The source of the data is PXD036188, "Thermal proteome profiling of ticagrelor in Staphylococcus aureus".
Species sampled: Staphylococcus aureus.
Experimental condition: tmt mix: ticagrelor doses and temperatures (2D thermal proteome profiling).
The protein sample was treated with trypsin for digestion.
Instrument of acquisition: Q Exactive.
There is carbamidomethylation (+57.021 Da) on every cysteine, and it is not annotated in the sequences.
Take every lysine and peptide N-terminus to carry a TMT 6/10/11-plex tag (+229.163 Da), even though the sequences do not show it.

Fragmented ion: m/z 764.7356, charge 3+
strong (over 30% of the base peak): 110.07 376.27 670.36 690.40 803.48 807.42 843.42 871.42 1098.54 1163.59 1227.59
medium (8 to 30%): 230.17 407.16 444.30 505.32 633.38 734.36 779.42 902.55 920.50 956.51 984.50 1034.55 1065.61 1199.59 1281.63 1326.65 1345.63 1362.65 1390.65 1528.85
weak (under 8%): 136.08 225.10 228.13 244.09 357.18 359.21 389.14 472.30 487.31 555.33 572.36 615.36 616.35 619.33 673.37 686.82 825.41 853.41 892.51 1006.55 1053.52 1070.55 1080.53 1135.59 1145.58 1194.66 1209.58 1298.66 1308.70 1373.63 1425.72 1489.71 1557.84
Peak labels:
  376.27 y1
  505.32 y2
  633.38 y3
  690.40 y4
  803.48 y5
  902.55 y6
  1065.61 y7
  1194.66 y8
  1308.70 y9
  359.21 b1
  472.30 b2
  619.33 b3
  734.36 b4
  871.42 b5
  984.50 b6
  1098.54 b7
  1227.59 b8
  1390.65 b9
  1489.71 b10
  487.31 y2-H2O
  615.36 y3-H2O
  616.35 y3-NH3
  673.37 y4-NH3
  555.33 b3-CH4SO
  670.36 b4-CH4SO
  807.42 b5-CH4SO
  853.41 b5-H2O
  920.50 b6-CH4SO
  1034.55 b7-CH4SO
  1080.53 b7-H2O
  1163.59 b8-CH4SO
  1209.58 b8-H2O
  1326.65 b9-CH4SO
  1373.63 b9-NH3
  686.82 b9-H2O^2
  1425.72 b10-CH4SO
  444.30 a2
  843.42 a5
  956.51 a6
  1070.55 a7
  1199.59 a8
  1362.65 a9
  228.13 LN internal
  244.09 NE internal
  357.18 LNE internal
  389.14 NEY-H2O internal
  407.16 NEY internal
  110.07 immonium H
  136.08 immonium Y
  230.17 intact tag
Top candidate: EIM(ox)DHLNEYVIGQEK
Confidence: high, 99%
Runners-up: none found
PTMs: oxidation on M3
Calculated monoisotopic mass: 2291.1873 Da
Intensity explained: 92%
Bond coverage: 14 of 14
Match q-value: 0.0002
Species: Staphylococcus aureus